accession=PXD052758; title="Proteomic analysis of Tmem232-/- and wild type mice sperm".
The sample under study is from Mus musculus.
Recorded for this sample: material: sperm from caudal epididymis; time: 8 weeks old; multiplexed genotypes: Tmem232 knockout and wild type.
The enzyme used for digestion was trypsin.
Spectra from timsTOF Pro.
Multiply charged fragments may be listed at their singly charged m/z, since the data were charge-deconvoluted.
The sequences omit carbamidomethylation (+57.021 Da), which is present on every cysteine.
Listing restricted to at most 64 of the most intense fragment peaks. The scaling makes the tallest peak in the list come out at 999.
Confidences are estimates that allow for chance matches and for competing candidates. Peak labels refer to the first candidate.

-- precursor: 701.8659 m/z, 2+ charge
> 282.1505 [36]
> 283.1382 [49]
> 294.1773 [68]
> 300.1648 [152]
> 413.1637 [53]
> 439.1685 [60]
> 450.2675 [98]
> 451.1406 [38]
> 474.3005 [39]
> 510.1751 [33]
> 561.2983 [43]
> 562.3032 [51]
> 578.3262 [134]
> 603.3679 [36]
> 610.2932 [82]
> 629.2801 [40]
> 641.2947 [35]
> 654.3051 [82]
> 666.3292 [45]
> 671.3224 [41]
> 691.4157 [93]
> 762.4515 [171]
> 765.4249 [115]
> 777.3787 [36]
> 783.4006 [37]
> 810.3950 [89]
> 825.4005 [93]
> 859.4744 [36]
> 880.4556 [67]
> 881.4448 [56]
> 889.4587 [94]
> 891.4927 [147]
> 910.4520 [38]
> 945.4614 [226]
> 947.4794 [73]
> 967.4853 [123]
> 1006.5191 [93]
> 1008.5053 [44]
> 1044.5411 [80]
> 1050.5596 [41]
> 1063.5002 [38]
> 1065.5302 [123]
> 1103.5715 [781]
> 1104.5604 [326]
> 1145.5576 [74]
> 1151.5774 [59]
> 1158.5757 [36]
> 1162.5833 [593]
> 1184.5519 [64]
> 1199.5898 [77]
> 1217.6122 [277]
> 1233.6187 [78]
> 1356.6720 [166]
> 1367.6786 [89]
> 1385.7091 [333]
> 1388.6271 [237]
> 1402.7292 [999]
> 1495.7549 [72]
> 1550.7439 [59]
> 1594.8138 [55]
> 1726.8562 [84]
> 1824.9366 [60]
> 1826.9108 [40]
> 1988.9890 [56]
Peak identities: 294.1773: y2, 450.2675: y4, 578.3262: y5, 691.4157: y6, 762.4515: y7, 891.4927: y8, 1006.5191: y9, 1103.5715: y10, 1217.6122: y11, 300.1648: b3, 641.2947: b6, 825.4005: b8, 561.2983: y5-NH3, 1199.5898: y11-H2O, 282.1505: b3-H2O, 283.1382: b3-NH3, 1402.7292: prec, 413.1637: int. PDEA, 654.3051: int. PDEALQ
Best match: GKNPDEALQGVFK (prob. 99%)
Formula: C62H99N17O20
Calculated mass: 1401.7252 Da
Precursor mass error: -5.7 ppm
Matched intensity: 45%
Backbone bonds with an ion: 9 of 12
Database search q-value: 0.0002
Source protein: Tubulin polymerization-promoting protein family member 2 (Tppp2, Q0P5Y3)
Protein positions: 84-96
Stretches of unproven order: G1-K2, G10-V11, F12-K13